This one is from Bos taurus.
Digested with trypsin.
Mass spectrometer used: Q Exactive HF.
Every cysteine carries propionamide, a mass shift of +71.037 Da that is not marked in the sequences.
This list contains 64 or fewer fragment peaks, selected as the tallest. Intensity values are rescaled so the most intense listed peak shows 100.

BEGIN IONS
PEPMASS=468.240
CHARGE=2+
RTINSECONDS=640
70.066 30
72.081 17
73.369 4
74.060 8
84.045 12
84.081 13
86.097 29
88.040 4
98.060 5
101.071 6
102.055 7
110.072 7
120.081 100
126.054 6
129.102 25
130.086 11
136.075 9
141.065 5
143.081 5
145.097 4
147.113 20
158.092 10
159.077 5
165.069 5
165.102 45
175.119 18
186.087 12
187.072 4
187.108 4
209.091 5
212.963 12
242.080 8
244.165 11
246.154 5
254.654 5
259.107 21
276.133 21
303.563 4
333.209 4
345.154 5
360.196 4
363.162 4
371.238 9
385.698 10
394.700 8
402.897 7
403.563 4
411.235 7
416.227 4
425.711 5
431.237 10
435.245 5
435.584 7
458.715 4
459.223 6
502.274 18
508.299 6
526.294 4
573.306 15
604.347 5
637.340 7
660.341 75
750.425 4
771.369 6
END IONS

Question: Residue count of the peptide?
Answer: 9 residues.

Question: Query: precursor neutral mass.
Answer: In daltons, 934.465, from (m/z − 1.00728) × 2.

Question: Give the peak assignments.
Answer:
mz,ion
84.045,Q-17 immonium
101.071,Q immonium
120.081,F immonium
141.065,int(SA-18)
143.081,int(AA)
158.092,y1-17
159.077,int(SA)
175.119,y1
186.087,int(AN)
246.154,y2
259.107,b2-17
276.133,b2
345.154,b3-18
360.196,y3
363.162,b3
385.698,y8-18^2
394.700,y8^2
431.237,y4
459.223,prec-18^2
502.274,y5
573.306,y6
660.341,y7
771.369,y8-17

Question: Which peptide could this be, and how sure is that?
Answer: FQSAAANAR, firm, 99%